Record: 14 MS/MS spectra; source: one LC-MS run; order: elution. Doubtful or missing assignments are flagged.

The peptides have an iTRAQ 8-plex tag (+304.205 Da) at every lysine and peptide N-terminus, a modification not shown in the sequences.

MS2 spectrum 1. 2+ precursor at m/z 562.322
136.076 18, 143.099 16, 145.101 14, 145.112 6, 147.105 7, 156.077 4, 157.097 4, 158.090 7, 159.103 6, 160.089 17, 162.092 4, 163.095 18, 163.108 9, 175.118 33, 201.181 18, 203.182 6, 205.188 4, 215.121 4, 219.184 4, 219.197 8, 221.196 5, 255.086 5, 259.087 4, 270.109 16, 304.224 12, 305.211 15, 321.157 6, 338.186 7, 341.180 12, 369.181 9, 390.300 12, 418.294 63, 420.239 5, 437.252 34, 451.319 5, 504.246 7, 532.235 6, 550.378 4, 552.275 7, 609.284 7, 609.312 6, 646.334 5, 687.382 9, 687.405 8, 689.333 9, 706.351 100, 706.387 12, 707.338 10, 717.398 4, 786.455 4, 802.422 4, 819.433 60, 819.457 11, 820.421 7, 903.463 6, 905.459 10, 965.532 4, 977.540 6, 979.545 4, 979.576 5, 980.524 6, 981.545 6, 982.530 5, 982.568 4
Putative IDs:
1. LPGDVYR 98%
Share of listed intensity explained: 46% | Source protein: DNA-binding protein (TEU_01805, A0A097QRS1) | Residues whose order the peaks leave open: P2-G3
Annotation:
136.076 18 [immonium Y], 143.099 16 [unknown], 145.101 14 [unknown], 145.112 6 [unknown], 147.105 7 [unknown], 156.077 4 [unknown], 157.097 4 [unknown], 158.090 7 [y1-NH3], 159.103 6 [unknown], 160.089 17 [unknown], 162.092 4 [unknown], 163.095 18 [unknown], 163.108 9 [unknown], 175.118 33 [y1], 201.181 18 [unknown], 203.182 6 [unknown], 205.188 4 [unknown], 215.121 4 [unknown], 219.184 4 [unknown], 219.197 8 [unknown], 221.196 5 [unknown], 255.086 5 [unknown], 259.087 4 [unknown], 270.109 16 [internal-PGD], 304.224 12 [unknown], 305.211 15 [intact tag], 321.157 6 [y2-NH3], 338.186 7 [y2], 341.180 12 [unknown], 369.181 9 [unknown], 390.300 12 [a1], 418.294 63 [b1], 420.239 5 [unknown], 437.252 34 [y3], 451.319 5 [unknown], 504.246 7 [unknown], 532.235 6 [internal-PGDVY], 550.378 4 [unknown], 552.275 7 [y4], 609.284 7 [unknown], 609.312 6 [unknown], 646.334 5 [unknown], 687.382 9 [unknown], 687.405 8 [b4], 689.333 9 [y6-NH3], 706.351 100 [y6], 706.387 12 [unknown], 707.338 10 [unknown], 717.398 4 [unknown], 786.455 4 [b5], 802.422 4 [unknown], 819.433 60 [unknown], 819.457 11 [unknown], 820.421 7 [unknown], 903.463 6 [unknown], 905.459 10 [unknown], 965.532 4 [unknown], 977.540 6 [unknown], 979.545 4 [unknown], 979.576 5 [unknown], 980.524 6 [unknown], 981.545 6 [unknown], 982.530 5 [unknown], 982.568 4 [unknown]

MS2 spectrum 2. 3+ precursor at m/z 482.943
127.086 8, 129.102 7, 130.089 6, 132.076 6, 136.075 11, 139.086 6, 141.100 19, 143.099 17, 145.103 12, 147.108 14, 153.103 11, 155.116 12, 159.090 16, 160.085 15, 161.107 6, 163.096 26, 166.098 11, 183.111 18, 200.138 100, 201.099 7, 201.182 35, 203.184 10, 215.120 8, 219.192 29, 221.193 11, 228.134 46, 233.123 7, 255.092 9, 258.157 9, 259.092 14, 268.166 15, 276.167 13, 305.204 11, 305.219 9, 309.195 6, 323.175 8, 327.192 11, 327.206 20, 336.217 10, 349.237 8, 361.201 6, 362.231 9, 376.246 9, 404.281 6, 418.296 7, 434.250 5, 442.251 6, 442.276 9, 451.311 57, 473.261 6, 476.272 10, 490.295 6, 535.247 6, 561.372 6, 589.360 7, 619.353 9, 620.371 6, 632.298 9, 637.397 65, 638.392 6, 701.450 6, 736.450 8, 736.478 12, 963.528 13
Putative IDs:
1. GNLIIPSGDTR 60%
Annotation:
127.086 8 [unknown], 129.102 7 [unknown], 130.089 6 [unknown], 132.076 6 [unknown], 136.075 11 [unknown], 139.086 6 [unknown], 141.100 19 [unknown], 143.099 17 [unknown], 145.103 12 [unknown], 147.108 14 [unknown], 153.103 11 [unknown], 155.116 12 [unknown], 159.090 16 [unknown], 160.085 15 [unknown], 161.107 6 [unknown], 163.096 26 [unknown], 166.098 11 [unknown], 183.111 18 [unknown], 200.138 100 [unknown], 201.099 7 [unknown], 201.182 35 [unknown], 203.184 10 [unknown], 215.120 8 [unknown], 219.192 29 [unknown], 221.193 11 [unknown], 228.134 46 [unknown], 233.123 7 [unknown], 255.092 9 [unknown], 258.157 9 [y2-H2O], 259.092 14 [unknown], 268.166 15 [unknown], 276.167 13 [y2], 305.204 11 [unknown], 305.219 9 [unknown], 309.195 6 [unknown], 323.175 8 [unknown], 327.192 11 [unknown], 327.206 20 [unknown], 336.217 10 [unknown], 349.237 8 [unknown], 361.201 6 [unknown], 362.231 9 [b1], 376.246 9 [unknown], 404.281 6 [unknown], 418.296 7 [unknown], 434.250 5 [unknown], 442.251 6 [unknown], 442.276 9 [unknown], 451.311 57 [unknown], 473.261 6 [unknown], 476.272 10 [b2], 490.295 6 [unknown], 535.247 6 [y5], 561.372 6 [a3], 589.360 7 [b3], 619.353 9 [unknown], 620.371 6 [unknown], 632.298 9 [y6], 637.397 65 [unknown], 638.392 6 [unknown], 701.450 6 [unknown], 736.450 8 [unknown], 736.478 12 [unknown], 963.528 13 [unknown]

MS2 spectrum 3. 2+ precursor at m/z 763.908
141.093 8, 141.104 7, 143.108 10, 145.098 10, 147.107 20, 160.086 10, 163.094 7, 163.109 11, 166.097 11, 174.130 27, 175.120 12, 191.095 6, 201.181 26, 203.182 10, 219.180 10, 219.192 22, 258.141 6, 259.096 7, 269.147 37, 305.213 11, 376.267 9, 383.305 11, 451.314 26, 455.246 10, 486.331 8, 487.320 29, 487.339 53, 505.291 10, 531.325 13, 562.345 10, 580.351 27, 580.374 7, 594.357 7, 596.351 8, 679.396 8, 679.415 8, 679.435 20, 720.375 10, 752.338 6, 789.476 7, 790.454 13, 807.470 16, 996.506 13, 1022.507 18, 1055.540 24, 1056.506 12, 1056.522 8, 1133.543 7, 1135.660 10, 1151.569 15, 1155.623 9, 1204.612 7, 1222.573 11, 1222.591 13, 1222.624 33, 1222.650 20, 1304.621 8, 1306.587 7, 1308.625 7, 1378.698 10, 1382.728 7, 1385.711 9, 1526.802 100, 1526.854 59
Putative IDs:
1. AETNFETAIAR 65%
Annotation:
141.093 8 [unknown], 141.104 7 [unknown], 143.108 10 [unknown], 145.098 10 [unknown], 147.107 20 [unknown], 160.086 10 [unknown], 163.094 7 [unknown], 163.109 11 [unknown], 166.097 11 [unknown], 174.130 27 [unknown], 175.120 12 [y1], 191.095 6 [unknown], 201.181 26 [unknown], 203.182 10 [unknown], 219.180 10 [unknown], 219.192 22 [unknown], 258.141 6 [unknown], 259.096 7 [unknown], 269.147 37 [unknown], 305.213 11 [intact tag], 376.267 9 [unknown], 383.305 11 [unknown], 451.314 26 [unknown], 455.246 10 [unknown], 486.331 8 [unknown], 487.320 29 [unknown], 487.339 53 [unknown], 505.291 10 [b2], 531.325 13 [y5], 562.345 10 [unknown], 580.351 27 [unknown], 580.374 7 [unknown], 594.357 7 [unknown], 596.351 8 [unknown], 679.396 8 [unknown], 679.415 8 [unknown], 679.435 20 [unknown], 720.375 10 [b4], 752.338 6 [unknown], 789.476 7 [unknown], 790.454 13 [unknown], 807.470 16 [unknown], 996.506 13 [b6], 1022.507 18 [y9], 1055.540 24 [unknown], 1056.506 12 [unknown], 1056.522 8 [unknown], 1133.543 7 [y10-H2O], 1135.660 10 [unknown], 1151.569 15 [y10], 1155.623 9 [unknown], 1204.612 7 [unknown], 1222.573 11 [unknown], 1222.591 13 [unknown], 1222.624 33 [unknown], 1222.650 20 [unknown], 1304.621 8 [unknown], 1306.587 7 [unknown], 1308.625 7 [unknown], 1378.698 10 [unknown], 1382.728 7 [unknown], 1385.711 9 [unknown], 1526.802 100 [parent], 1526.854 59 [unknown]

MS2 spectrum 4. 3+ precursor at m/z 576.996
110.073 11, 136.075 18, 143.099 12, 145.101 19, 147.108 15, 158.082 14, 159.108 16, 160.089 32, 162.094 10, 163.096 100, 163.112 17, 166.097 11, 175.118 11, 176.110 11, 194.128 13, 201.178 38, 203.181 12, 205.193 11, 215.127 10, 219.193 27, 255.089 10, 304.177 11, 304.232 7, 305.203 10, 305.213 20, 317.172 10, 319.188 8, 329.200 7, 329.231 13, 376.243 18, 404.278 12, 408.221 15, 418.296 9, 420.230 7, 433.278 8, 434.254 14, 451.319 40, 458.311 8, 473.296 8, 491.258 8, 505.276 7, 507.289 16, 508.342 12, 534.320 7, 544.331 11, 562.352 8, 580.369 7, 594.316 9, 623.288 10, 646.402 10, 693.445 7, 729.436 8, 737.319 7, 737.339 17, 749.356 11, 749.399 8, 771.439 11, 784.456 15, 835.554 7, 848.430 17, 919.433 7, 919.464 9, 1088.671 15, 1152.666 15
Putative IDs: unidentified

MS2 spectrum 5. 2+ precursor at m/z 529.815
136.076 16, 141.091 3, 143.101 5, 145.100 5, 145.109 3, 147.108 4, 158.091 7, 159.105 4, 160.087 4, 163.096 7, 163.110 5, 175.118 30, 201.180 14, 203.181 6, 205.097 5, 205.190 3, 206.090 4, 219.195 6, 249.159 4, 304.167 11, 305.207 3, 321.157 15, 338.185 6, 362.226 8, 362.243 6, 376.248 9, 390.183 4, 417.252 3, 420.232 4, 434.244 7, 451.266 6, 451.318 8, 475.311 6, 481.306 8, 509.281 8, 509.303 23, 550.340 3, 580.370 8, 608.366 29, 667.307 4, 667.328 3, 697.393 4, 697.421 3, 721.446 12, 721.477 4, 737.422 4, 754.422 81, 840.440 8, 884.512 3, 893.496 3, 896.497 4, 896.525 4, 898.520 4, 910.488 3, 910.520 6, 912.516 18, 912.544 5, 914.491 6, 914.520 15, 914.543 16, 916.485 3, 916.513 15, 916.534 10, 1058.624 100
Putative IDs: no confident match

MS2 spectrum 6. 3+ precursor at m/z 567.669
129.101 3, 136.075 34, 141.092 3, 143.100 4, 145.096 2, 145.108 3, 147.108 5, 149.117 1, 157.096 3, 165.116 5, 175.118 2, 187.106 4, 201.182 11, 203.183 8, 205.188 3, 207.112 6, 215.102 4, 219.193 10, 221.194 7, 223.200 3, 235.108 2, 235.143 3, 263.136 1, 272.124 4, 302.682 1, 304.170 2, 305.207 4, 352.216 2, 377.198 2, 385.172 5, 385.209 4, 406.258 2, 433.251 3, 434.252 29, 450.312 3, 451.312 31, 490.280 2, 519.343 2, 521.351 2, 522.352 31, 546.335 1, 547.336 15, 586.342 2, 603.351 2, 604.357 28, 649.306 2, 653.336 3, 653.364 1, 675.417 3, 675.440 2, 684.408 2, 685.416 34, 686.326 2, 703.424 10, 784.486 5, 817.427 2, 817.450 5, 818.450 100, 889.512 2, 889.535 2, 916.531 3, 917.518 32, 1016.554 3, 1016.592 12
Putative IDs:
1. ELGVDVVYAK 99%
Share of listed intensity explained: 75% | Source protein: Adenine phosphoribosyltransferase (TEU_05370, A0A097QTL9) | Residues whose order the peaks leave open: none
Annotation:
129.101 3 [internal-GV-CO], 136.075 34 [immonium Y], 141.092 3 [unknown], 143.100 4 [unknown], 145.096 2 [unknown], 145.108 3 [unknown], 147.108 5 [unknown], 149.117 1 [unknown], 157.096 3 [internal-GV], 165.116 5 [unknown], 175.118 2 [unknown], 187.106 4 [internal-VD-CO], 201.182 11 [unknown], 203.183 8 [unknown], 205.188 3 [unknown], 207.112 6 [internal-YA-CO], 215.102 4 [internal-VD], 219.193 10 [unknown], 221.194 7 [unknown], 223.200 3 [unknown], 235.108 2 [internal-YA], 235.143 3 [internal-VY-CO], 263.136 1 [internal-VY], 272.124 4 [internal-GVD], 302.682 1 [unknown], 304.170 2 [unknown], 305.207 4 [unknown], 352.216 2 [unknown], 377.198 2 [unknown], 385.172 5 [unknown], 385.209 4 [unknown], 406.258 2 [a1], 433.251 3 [unknown], 434.252 29 [b1], 450.312 3 [unknown], 451.312 31 [y1], 490.280 2 [unknown], 519.343 2 [a2], 521.351 2 [unknown], 522.352 31 [y2], 546.335 1 [unknown], 547.336 15 [b2], 586.342 2 [b3-H2O], 603.351 2 [unknown], 604.357 28 [b3], 649.306 2 [unknown], 653.336 3 [unknown], 653.364 1 [unknown], 675.417 3 [unknown], 675.440 2 [unknown], 684.408 2 [unknown], 685.416 34 [y3], 686.326 2 [unknown], 703.424 10 [b4], 784.486 5 [y4], 817.427 2 [unknown], 817.450 5 [unknown], 818.450 100 [b5], 889.512 2 [unknown], 889.535 2 [unknown], 916.531 3 [unknown], 917.518 32 [b6], 1016.554 3 [unknown], 1016.592 12 [b7]

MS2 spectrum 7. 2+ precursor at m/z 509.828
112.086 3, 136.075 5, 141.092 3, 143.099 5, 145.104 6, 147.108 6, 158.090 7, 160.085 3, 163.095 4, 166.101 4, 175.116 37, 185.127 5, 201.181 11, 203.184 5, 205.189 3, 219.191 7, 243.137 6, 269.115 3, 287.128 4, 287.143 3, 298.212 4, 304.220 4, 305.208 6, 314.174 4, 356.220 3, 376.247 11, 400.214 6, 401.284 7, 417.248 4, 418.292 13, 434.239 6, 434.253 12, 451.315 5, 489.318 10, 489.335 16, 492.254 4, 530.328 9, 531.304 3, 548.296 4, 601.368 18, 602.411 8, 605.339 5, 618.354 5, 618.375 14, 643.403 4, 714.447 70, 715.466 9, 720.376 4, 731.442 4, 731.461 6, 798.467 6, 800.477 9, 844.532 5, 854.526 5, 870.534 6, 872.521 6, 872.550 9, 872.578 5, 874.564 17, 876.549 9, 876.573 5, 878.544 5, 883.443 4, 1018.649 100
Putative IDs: not identified

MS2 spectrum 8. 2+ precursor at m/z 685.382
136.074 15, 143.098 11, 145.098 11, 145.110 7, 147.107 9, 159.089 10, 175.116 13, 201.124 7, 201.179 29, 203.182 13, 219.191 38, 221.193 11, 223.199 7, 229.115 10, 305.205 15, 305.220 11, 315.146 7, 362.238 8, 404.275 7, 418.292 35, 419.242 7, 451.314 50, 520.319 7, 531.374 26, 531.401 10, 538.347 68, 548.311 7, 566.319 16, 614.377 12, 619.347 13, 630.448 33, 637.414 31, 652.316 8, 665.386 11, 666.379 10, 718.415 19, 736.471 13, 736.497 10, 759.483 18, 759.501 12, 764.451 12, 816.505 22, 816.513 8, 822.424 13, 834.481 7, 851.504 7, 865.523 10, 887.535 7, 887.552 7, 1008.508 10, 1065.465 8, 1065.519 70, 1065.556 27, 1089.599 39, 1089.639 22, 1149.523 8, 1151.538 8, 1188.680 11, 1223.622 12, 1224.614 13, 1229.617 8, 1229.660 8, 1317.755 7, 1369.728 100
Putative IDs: no reliable match

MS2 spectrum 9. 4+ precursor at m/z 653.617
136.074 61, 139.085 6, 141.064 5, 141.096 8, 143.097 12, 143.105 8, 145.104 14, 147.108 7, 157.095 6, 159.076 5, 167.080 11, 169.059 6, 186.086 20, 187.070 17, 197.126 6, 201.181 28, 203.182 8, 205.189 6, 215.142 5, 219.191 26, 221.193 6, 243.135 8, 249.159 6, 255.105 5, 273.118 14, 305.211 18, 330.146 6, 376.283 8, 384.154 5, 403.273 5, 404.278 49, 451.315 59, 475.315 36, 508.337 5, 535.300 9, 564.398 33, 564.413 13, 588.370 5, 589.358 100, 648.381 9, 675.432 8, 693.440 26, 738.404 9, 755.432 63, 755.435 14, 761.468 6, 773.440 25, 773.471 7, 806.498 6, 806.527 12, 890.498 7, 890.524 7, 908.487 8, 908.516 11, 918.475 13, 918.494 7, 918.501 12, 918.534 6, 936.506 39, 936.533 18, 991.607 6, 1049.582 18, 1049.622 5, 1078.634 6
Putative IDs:
1. VANPSYILGEGQSGQLELK 99%
Share of listed intensity explained: 59% | Source protein: dolichyl-phosphooligosaccharide-protein glycotransferase (TEU_10605, A0A097QW89) | Residues whose order the peaks leave open: P4-S5, L8-Q12, G14-Q15
Annotation:
136.074 61 [immonium Y], 139.085 6 [unknown], 141.064 5 [unknown], 141.096 8 [unknown], 143.097 12 [unknown], 143.105 8 [unknown], 145.104 14 [unknown], 147.108 7 [unknown], 157.095 6 [unknown], 159.076 5 [internal-GE-CO], 167.080 11 [unknown], 169.059 6 [internal-GE-H2O], 186.086 20 [internal-AN], 187.070 17 [internal-GE], 197.126 6 [unknown], 201.181 28 [unknown], 203.182 8 [unknown], 205.189 6 [unknown], 215.142 5 [unknown], 219.191 26 [unknown], 221.193 6 [unknown], 243.135 8 [unknown], 249.159 6 [unknown], 255.105 5 [internal-GQS-H2O], 273.118 14 [internal-GQS], 305.211 18 [intact tag], 330.146 6 [unknown], 376.283 8 [a1], 384.154 5 [unknown], 403.273 5 [unknown], 404.278 49 [b1], 451.315 59 [y1], 475.315 36 [b2], 508.337 5 [unknown], 535.300 9 [unknown], 564.398 33 [y2], 564.413 13 [unknown], 588.370 5 [unknown], 589.358 100 [b3], 648.381 9 [unknown], 675.432 8 [y3-H2O], 693.440 26 [y3], 738.404 9 [unknown], 755.432 63 [unknown], 755.435 14 [b5-H2O], 761.468 6 [unknown], 773.440 25 [b5], 773.471 7 [unknown], 806.498 6 [unknown], 806.527 12 [y4], 890.498 7 [unknown], 890.524 7 [unknown], 908.487 8 [unknown], 908.516 11 [unknown], 918.475 13 [unknown], 918.494 7 [unknown], 918.501 12 [b6-H2O], 918.534 6 [unknown], 936.506 39 [b6], 936.533 18 [unknown], 991.607 6 [y6], 1049.582 18 [b7], 1049.622 5 [unknown], 1078.634 6 [y7]

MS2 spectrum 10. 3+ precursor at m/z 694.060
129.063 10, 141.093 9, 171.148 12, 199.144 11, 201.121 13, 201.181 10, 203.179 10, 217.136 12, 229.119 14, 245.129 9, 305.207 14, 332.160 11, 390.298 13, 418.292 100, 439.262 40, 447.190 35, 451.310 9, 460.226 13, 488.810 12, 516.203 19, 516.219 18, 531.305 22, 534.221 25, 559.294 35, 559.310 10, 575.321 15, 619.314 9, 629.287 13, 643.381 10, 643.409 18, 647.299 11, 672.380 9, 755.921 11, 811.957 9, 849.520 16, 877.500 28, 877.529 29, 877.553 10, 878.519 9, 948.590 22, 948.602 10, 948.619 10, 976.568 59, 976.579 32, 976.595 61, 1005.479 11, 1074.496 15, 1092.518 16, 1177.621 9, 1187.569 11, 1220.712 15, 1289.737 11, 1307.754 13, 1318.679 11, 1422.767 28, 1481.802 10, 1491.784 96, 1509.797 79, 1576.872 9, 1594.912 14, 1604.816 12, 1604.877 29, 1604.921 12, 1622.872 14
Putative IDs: no reliable match

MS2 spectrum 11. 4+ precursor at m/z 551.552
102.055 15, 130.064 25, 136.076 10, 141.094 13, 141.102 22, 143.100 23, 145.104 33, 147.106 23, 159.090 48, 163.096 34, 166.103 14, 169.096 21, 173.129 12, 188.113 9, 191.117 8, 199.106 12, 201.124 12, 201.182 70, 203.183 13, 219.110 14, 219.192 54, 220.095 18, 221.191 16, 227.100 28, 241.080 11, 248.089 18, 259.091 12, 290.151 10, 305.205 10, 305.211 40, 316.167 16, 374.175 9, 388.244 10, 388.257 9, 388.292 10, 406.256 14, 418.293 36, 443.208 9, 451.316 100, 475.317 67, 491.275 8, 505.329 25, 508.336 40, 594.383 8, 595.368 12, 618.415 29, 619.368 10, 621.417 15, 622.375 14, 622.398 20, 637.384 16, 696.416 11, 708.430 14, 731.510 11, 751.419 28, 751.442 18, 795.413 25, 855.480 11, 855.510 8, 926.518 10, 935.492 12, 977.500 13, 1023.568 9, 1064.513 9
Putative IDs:
1. LGFEPEFSLEEGLK 45%
Annotation:
102.055 15 [immonium E], 130.064 25 [unknown], 136.076 10 [unknown], 141.094 13 [unknown], 141.102 22 [unknown], 143.100 23 [unknown], 145.104 33 [unknown], 147.106 23 [unknown], 159.090 48 [unknown], 163.096 34 [unknown], 166.103 14 [unknown], 169.096 21 [unknown], 173.129 12 [unknown], 188.113 9 [unknown], 191.117 8 [unknown], 199.106 12 [unknown], 201.124 12 [unknown], 201.182 70 [unknown], 203.183 13 [unknown], 219.110 14 [unknown], 219.192 54 [unknown], 220.095 18 [unknown], 221.191 16 [unknown], 227.100 28 [unknown], 241.080 11 [unknown], 248.089 18 [unknown], 259.091 12 [unknown], 290.151 10 [unknown], 305.205 10 [unknown], 305.211 40 [intact tag], 316.167 16 [unknown], 374.175 9 [unknown], 388.244 10 [unknown], 388.257 9 [unknown], 388.292 10 [unknown], 406.256 14 [unknown], 418.293 36 [b1], 443.208 9 [unknown], 451.316 100 [y1], 475.317 67 [b2], 491.275 8 [unknown], 505.329 25 [unknown], 508.336 40 [unknown], 594.383 8 [a3], 595.368 12 [unknown], 618.415 29 [unknown], 619.368 10 [unknown], 621.417 15 [y3], 622.375 14 [unknown], 622.398 20 [b3], 637.384 16 [unknown], 696.416 11 [unknown], 708.430 14 [unknown], 731.510 11 [unknown], 751.419 28 [b4], 751.442 18 [unknown], 795.413 25 [unknown], 855.480 11 [unknown], 855.510 8 [unknown], 926.518 10 [unknown], 935.492 12 [unknown], 977.500 13 [b6], 1023.568 9 [unknown], 1064.513 9 [unknown]

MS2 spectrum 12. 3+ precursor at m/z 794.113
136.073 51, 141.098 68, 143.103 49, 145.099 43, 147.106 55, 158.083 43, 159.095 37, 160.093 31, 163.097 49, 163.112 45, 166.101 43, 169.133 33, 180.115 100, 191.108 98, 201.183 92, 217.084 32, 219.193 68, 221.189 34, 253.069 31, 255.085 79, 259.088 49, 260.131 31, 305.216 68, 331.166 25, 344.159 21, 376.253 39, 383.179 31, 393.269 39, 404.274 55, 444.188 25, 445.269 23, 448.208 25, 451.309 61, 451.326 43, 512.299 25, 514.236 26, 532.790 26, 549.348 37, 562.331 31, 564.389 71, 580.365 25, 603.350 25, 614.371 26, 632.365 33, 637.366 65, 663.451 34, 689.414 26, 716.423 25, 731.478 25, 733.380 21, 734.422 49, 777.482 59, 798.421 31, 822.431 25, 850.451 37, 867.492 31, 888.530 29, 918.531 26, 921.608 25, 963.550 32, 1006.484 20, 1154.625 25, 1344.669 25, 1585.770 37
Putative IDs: unknown

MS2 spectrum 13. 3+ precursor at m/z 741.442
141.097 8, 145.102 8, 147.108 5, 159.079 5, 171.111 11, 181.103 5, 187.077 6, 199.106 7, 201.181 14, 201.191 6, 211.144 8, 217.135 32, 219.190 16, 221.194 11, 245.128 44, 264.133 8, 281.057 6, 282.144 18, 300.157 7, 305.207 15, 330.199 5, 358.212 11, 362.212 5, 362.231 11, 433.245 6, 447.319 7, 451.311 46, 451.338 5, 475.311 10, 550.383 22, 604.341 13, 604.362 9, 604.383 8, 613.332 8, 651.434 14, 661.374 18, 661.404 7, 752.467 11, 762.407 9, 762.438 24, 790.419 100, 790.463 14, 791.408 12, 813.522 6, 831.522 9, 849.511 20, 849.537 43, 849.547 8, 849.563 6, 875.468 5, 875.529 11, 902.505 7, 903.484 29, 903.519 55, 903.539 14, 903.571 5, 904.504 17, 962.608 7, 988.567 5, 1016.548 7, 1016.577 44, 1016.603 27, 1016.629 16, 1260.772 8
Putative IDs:
1. GLEGEIIPFLPTTVK 99%
Share of listed intensity explained: 49% | Source protein: Sodium:proton antiporter (TEU_06180, A0A097QTZ6) | Residues whose order the peaks leave open: P8-F9
Annotation:
141.097 8 [unknown], 145.102 8 [unknown], 147.108 5 [unknown], 159.079 5 [unknown], 171.111 11 [internal-PT-CO], 181.103 5 [unknown], 187.077 6 [unknown], 199.106 7 [internal-PT], 201.181 14 [unknown], 201.191 6 [unknown], 211.144 8 [internal-IP], 217.135 32 [unknown], 219.190 16 [unknown], 221.194 11 [unknown], 245.128 44 [internal-PF], 264.133 8 [unknown], 281.057 6 [unknown], 282.144 18 [unknown], 300.157 7 [unknown], 305.207 15 [unknown], 330.199 5 [unknown], 358.212 11 [internal-IPF], 362.212 5 [unknown], 362.231 11 [b1], 433.245 6 [unknown], 447.319 7 [a2], 451.311 46 [y1], 451.338 5 [unknown], 475.311 10 [b2], 550.383 22 [y2], 604.341 13 [unknown], 604.362 9 [b3], 604.383 8 [unknown], 613.332 8 [unknown], 651.434 14 [y3], 661.374 18 [b4], 661.404 7 [unknown], 752.467 11 [y4], 762.407 9 [unknown], 762.438 24 [unknown], 790.419 100 [b5], 790.463 14 [unknown], 791.408 12 [unknown], 813.522 6 [unknown], 831.522 9 [y5-H2O], 849.511 20 [unknown], 849.537 43 [y5], 849.547 8 [unknown], 849.563 6 [unknown], 875.468 5 [unknown], 875.529 11 [unknown], 902.505 7 [unknown], 903.484 29 [unknown], 903.519 55 [b6], 903.539 14 [unknown], 903.571 5 [unknown], 904.504 17 [unknown], 962.608 7 [y6], 988.567 5 [unknown], 1016.548 7 [unknown], 1016.577 44 [unknown], 1016.603 27 [b7], 1016.629 16 [unknown], 1260.772 8 [unknown]

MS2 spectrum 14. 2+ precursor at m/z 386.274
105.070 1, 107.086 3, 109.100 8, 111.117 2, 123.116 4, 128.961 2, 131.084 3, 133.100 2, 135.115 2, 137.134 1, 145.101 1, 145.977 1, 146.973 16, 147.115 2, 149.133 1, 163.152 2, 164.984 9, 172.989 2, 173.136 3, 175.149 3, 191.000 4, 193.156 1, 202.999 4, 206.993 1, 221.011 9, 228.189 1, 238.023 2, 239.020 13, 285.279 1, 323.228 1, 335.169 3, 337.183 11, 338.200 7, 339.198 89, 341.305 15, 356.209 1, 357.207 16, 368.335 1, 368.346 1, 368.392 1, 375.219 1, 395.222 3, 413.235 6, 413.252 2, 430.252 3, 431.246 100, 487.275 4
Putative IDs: not identified

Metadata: The sample was obtained from Thermococcus eurythermalis. Quantitative proteomics of the hyperthermophilic, piezophilic archaeon Thermococcus eurythermalis A501 under extreme stresses, here high hydrostatic pressure. Cells grown at 40 MPa (at 85°C and 95°C) were compared with the optimal condition (85°C, pH 7, 2.3% NaCl, 10 MPa), using quadruplicate cultures and 8-plex iTRAQ labelling. Cells lysed in urea/thiourea/CHAPS, reduced, alkylated, acetone precipitated, trypsin digested, 8-plex iTRAQ labelled, pooled, SCX fractionated into 20 fractions; nano-LC C18 35 min gradient, TripleTOF 5600 IDA. Recorded for this sample: strain: A501; material: cells; medium: Thermococcales rich medium; genome: CP008887-CP008888. The digestion used trypsin. Data were collected on TripleTOF 5600.